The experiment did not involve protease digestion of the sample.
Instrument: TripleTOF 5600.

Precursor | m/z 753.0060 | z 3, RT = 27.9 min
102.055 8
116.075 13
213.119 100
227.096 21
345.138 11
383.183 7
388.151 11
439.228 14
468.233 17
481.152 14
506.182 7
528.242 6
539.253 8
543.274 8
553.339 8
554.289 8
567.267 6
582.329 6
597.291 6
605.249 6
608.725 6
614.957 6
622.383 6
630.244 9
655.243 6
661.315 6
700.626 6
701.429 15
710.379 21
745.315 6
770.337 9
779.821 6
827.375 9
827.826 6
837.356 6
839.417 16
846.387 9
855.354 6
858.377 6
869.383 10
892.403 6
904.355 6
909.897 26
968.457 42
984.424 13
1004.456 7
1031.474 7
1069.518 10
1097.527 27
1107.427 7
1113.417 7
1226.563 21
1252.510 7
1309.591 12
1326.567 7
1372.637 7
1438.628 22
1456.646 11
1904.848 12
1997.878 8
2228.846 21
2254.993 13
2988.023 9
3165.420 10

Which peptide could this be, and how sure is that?
IPIQEEEEEETETNFPEPP - 0.99

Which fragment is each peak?
102.055 imm. E, 116.075 y1, 213.119 y2, 345.138 internal-ETN, 439.228 y4, 597.291 internal-PIQEE, 710.379 b6, 839.417 b7, 968.457 b8, 1031.474 y9, 1069.518 a9, 1097.527 b9, 1226.563 b10, 1309.591 b11-H2O, 1438.628 b12-H2O, 1456.646 b12

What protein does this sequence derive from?
B-lymphocyte antigen CD20 (MS4A1, P11836), residues 265 to 283.

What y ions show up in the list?
y1, y2, y4 and y9.

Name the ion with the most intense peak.
Ion: y2. m/z: 213.119. Corresponds to the last 2 residues (PP), charge 1+.

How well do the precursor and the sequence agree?
Calculated m/z: 753.0059; error: +0.2 ppm.